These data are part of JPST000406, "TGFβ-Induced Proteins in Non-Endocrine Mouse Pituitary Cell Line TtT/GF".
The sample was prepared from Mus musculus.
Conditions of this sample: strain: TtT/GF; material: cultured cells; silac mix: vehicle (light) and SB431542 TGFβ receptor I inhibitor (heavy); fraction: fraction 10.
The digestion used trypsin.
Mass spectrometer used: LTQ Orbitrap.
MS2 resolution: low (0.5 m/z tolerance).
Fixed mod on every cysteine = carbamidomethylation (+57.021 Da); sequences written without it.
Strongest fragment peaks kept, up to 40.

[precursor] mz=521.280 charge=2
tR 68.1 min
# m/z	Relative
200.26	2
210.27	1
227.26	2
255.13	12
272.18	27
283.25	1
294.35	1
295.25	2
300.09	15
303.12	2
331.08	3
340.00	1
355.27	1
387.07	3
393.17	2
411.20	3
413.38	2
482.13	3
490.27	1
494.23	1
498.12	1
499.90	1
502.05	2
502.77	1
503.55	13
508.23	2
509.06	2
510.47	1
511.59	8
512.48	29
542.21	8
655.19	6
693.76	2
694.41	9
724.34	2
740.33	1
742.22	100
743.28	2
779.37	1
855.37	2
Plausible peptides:
#1 WISIMTER[+6.0201] (very strong)
Mods: a heavy SILAC label on R8; Formula: C40[13C]6H74N12O13S; Intensity explained: 71%; Backbone bonds with an ion: 4 of 7
Fragment ions: 411.20 (y3); 542.21 (y4); 655.19 (y5); 742.22 (y6); 300.09 (b2); 387.07 (b3); 482.13 (b4-18); 272.18 (a2); 512.48 (precursor-18^2); 743.28 (y6 M+1)